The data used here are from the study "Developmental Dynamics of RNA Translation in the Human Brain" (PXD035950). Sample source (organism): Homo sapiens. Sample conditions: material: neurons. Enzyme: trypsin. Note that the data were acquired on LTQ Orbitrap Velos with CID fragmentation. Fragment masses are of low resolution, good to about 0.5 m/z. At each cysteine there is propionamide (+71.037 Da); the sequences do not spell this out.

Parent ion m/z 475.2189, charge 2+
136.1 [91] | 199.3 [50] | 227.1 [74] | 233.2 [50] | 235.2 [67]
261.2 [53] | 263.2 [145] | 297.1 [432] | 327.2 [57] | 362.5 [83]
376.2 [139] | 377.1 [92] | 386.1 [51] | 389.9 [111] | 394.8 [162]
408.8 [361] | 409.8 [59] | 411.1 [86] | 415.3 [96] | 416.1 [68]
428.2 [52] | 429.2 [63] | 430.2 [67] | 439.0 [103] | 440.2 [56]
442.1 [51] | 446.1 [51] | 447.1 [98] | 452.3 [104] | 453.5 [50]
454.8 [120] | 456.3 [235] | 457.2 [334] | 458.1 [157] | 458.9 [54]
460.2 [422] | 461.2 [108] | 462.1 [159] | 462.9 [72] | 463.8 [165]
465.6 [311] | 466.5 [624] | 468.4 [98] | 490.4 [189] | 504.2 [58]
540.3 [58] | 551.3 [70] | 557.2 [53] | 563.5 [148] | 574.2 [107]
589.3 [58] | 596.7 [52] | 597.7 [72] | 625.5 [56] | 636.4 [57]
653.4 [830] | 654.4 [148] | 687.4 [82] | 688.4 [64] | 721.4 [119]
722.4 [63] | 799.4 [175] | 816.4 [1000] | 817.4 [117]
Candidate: VYINYYD
Reliability: 98%
Other possibilities: n/a
PTMs: none | Calculated monoisotopic mass: 948.4229 Da | Error: +0.4 ppm | Protein: Macrophage migration inhibitory factor (MIF, P14174) | Residues: 95-101 | Species: Homo sapiens | Observed mass: 948.423 Da | Specificity: one end was not made by the enzyme
Fragment ions: 816.4 [b(6)], 653.4 [b(5)], 466.5 [prec-H2O++], 297.1 [y(2)], 460.2 [y(3)], 799.4 [b(6)-NH3], 654.4 [b(5) isotope], 263.2 [b(2)], 376.2 [b(3)], 817.4 [b(6) isotope], 461.2 [y(3) isotope], 574.2 [y(4)], 136.1 [imm. Y], 687.4 [y(5)], 235.2 [a(2)], 636.4 [b(5)-NH3], 557.2 [y(4)-NH3], 442.1 [y(3)-H2O]